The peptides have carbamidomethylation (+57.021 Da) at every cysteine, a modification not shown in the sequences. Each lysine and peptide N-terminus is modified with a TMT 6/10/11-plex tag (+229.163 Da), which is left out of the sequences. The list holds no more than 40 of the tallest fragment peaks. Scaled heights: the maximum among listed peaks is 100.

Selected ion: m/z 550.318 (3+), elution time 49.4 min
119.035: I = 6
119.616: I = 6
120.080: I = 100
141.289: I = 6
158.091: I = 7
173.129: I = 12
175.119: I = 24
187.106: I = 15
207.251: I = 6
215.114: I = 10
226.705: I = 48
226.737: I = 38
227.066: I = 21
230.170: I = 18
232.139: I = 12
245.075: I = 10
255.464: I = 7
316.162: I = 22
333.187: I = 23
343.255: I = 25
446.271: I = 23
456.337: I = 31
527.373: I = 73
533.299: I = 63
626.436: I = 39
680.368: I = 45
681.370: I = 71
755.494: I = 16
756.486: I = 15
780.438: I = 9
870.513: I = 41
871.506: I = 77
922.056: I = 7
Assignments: y(1) +R = 175.119, y(2) +G = 232.139, y(3) +T = 333.187, y(4) +I = 446.271, y(5) +S = 533.299, y(6) +F = 680.368, b(1) +L = 343.255, b(2) +L = 456.337, b(3) +A = 527.373, b(4) +V = 626.436, b(5) +E = 755.494, b(6) +D = 870.513, y(1)-17 = 158.091, y(2)-17 = 215.114, y(3)-17 = 316.162, internal ED-18 = 227.066, internal ED = 245.075, imm(F) = 120.080, intact tag = 230.170, b(5) 13C = 756.486
What it could be:
- LLAVEDVFSITGR 99%
Modified residues: only the fixed ones
Intensity explained: 67%
Bonds covered: 12 of 12
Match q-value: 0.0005
Neutral mass: 1647.932 Da
Stretches of unproven order: none

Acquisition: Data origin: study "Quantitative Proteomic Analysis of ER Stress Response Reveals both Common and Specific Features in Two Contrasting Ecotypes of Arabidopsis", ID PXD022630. Species: Arabidopsis thaliana. Conditions of this sample: material: whole seedlings. Proteins were cut into peptides with trypsin. Instrument = Q Exactive; fragmentation = HCD.